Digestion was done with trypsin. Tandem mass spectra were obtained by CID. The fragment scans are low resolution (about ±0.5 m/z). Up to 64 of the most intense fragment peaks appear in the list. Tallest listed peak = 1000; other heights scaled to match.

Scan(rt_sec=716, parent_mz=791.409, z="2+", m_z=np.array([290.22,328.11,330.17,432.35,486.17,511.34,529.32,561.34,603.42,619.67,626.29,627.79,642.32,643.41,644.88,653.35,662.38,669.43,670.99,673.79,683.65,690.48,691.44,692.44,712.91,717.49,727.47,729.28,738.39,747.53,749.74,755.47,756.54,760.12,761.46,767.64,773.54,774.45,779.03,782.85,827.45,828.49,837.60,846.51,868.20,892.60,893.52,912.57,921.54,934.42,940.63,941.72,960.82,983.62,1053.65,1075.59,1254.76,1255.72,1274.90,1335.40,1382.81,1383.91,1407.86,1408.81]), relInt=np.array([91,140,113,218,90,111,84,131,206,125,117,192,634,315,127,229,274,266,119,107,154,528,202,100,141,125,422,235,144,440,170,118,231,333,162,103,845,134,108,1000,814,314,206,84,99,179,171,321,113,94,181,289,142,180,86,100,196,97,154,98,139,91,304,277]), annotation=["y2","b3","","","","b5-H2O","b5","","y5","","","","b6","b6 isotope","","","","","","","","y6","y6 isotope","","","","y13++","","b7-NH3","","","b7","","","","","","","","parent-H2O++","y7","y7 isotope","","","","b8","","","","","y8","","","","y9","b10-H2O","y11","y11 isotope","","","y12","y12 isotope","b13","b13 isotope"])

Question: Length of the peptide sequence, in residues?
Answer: 14 residues in total.

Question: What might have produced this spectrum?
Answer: (+57.02)-AAQSNLIHSNKADR
Estimated confidence: very likely
Could also be: -

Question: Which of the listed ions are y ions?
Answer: y2, y5, y6, y7, y8, y9, y11, y12 and y13.

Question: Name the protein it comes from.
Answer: Small ribosomal subunit protein bS20 (rpsT, A6QHC8), residues 60 to 73.

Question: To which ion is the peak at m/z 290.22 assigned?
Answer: That peak, m/z 290.22, is y2: the last 2 residues (DR), charge 1+.